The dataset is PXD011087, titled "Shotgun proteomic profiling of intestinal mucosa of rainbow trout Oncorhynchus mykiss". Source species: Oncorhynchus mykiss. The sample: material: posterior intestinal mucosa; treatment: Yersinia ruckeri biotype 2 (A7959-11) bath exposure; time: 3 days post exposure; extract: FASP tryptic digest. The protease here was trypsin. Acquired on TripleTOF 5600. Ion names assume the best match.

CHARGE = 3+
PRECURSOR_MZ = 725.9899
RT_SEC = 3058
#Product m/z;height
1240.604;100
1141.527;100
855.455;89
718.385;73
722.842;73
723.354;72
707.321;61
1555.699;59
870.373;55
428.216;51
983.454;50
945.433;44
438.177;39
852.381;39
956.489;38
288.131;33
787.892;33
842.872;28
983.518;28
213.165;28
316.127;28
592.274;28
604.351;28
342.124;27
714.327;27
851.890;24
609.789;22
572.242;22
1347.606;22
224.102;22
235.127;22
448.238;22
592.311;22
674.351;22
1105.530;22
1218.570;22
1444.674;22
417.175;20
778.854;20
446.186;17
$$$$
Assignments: y5 604.351 | y6 +N 718.385 | y7 +H 855.455 | y8 +T 956.489 | y10 +DF 1218.570 | y10²⁺ 609.789 | y11 +E 1347.606 | y12 +P 1444.674 | y12²⁺ 722.842 | y14²⁺ +EE 851.890 | y12-NH3²⁺ 714.327 | y13-H2O 1555.699 | y13-NH3²⁺ 778.854 | y14-H2O²⁺ 842.872 | int(TWE) 417.175
Proposed peptides:
1. EGTWEEPEDFTHNSTQLR (probable)
PTMs: none; Chemical formula: C93H134N26O35; Error: -1.2 ppm; Observed mass: 2174.948 Da